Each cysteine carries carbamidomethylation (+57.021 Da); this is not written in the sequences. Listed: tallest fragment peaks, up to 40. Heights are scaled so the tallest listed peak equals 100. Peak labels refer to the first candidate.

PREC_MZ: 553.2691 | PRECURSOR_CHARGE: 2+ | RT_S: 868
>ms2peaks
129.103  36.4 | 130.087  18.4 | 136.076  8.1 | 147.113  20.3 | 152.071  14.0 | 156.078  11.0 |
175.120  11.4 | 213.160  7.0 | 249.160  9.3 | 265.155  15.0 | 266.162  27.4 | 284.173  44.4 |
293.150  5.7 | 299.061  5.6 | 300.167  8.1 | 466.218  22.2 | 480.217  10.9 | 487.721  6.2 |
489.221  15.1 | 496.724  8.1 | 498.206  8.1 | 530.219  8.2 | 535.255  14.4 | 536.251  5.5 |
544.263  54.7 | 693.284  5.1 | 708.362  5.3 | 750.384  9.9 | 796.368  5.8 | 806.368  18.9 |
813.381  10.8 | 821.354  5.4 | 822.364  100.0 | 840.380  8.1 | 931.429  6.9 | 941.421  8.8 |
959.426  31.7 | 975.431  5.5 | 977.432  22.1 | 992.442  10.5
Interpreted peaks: none
Match: unidentified
Measured neutral mass: 1104.524 Da

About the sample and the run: Species: Homo sapiens. Conditions of this sample: material: lens fiber cells; extract: urea-insoluble fraction; lens region: outer nucleus. Proteins were proteolysed with trypsin. Fragmentation by HCD; spectra measured on Q Exactive.